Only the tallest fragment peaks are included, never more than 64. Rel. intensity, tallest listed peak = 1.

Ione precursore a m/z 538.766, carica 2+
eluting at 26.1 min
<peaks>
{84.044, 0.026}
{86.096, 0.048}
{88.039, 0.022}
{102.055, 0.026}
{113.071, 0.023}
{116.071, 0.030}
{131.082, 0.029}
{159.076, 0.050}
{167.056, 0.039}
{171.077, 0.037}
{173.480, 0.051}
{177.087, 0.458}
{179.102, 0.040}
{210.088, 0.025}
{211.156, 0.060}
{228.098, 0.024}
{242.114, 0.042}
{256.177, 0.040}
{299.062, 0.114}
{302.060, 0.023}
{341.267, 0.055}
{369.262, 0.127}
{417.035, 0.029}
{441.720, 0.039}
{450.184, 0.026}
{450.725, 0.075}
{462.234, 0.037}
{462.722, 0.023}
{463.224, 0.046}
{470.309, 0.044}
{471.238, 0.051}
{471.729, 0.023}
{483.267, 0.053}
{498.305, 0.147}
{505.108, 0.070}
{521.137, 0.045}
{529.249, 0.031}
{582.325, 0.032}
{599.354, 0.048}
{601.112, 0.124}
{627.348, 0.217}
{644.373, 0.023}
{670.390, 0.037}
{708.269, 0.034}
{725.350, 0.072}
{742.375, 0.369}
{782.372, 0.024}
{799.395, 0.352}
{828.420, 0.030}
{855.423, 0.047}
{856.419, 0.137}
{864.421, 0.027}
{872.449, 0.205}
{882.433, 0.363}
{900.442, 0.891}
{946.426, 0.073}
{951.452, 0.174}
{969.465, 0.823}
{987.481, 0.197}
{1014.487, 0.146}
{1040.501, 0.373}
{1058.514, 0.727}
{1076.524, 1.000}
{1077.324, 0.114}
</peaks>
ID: RVIEEDGTSA 0.99
Modified residues: none | Elemental formula: C43H73N13O19 | Share of listed intensity explained: 66% | Backbone bonds with an ion: 8 of 9 | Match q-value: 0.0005 | Protein's organism: Homo sapiens | Measured neutral mass: 1075.517 Da | Order not shown by the fragments: R1-V2
Assignments:
ion	m/z
y2 +SA	177.087
y5 +DGT	450.184
y7 +EE	708.269
b2 +RV	256.177
b3 +I	369.262
b4 +E	498.305
b5 +E	627.348
b6 +D	742.375
b7 +G	799.395
b8 +T	900.442
b8(2+)	450.725
b9 +S	987.481
y2-18	159.076
b6-17	725.350
b7-17	782.372
b8-18	882.433
b8-18(2+)	441.720
b9-18	969.465
a3	341.267
a4	470.309
a5	599.354
a8	872.449
p	1076.524
imm(E-18)	84.044
imm(L/I)	86.096
imm(D)	88.039
imm(E)	102.055

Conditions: The sample material stems from Homo sapiens. Conditions of this sample: run type: fraction series; strain: SK-N-MC expressing HLA-A*02:01; material: cells; health: Ewing sarcoma; treatment: untreated; extract: HLA class I peptides (bb7.2 immunoprecipitation); fraction: 9. Peptides analyzed as is, no protease digest. The measurements were made on Orbitrap Fusion.